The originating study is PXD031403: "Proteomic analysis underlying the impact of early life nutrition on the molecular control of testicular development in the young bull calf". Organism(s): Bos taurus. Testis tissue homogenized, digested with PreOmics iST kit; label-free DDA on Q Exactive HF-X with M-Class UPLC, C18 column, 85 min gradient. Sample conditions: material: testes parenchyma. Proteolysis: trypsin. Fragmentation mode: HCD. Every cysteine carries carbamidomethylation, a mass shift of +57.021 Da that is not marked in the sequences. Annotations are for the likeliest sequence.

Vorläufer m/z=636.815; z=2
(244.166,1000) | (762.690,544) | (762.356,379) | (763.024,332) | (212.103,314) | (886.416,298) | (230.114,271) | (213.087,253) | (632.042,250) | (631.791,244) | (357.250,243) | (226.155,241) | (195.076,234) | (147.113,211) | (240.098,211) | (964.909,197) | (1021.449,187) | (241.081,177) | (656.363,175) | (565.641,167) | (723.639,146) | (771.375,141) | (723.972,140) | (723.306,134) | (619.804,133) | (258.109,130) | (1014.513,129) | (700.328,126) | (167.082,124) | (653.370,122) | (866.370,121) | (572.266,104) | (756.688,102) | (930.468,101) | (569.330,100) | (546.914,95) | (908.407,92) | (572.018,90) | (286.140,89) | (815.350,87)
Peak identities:
- 653.370: y5
- 930.468: y8
Rank 1: LDNGGYYITTR
Confidence in the match: low
Not ruled out: none in contention